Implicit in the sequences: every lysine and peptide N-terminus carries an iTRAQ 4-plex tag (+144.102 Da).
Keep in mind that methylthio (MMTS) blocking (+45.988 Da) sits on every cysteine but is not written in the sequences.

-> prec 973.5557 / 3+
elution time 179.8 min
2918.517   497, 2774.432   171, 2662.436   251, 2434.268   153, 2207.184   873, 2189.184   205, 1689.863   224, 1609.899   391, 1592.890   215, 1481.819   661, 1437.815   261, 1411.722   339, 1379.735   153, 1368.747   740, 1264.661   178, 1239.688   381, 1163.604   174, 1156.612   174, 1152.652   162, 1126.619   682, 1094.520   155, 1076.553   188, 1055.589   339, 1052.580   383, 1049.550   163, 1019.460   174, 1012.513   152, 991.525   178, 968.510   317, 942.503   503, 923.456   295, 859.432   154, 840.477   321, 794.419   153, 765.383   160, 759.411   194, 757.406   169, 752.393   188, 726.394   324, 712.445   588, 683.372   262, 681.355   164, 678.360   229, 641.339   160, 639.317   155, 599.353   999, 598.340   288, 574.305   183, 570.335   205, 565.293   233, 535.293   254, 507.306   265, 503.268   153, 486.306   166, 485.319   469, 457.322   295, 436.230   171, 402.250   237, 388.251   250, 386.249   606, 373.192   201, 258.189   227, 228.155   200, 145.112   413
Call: IAGVNIPNNKQIEIALTYIYGIGR [confident]
Modifications: only the fixed ones
Elemental formula: C128[13C]6H220N34[15N]2O36
Theoretical neutral mass: 2917.6633 Da
Precursor mass error: -6.2 ppm
Matched intensity: 51%
Taxon: Acidithiobacillus ferrooxidans
Order not shown by the fragments: A2-G3, P7-K10, T17-Y20, G21-R24
Annotated peaks:
y4: 402.250
y8: 942.503
y9: 1055.589
y10: 1126.619
y11: 1239.688
y12: 1368.747
y13: 1481.819
y14: 1609.899
y18: 2207.184
b1: 258.189
b3: 386.249
b4: 485.319
b5: 599.353
b6: 712.445
b11: 1437.815
b13++: 840.477
y14-NH3: 1592.890
y18-H2O: 2189.184
a4: 457.322
int(PNNK): 598.340
int(PNNKQ): 726.394

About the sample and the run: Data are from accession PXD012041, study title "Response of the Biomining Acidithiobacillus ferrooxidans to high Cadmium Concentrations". Derived from Acidithiobacillus ferrooxidans ATCC 53993. Sample details: strain: ATCC 53993; material: cells; itraq mix: control (114), adapted to 100 mM CdSO4 (115), 60 min shock in 75 mM CdSO4 (116). Cleaved with trypsin. Data were collected on TripleTOF 5600.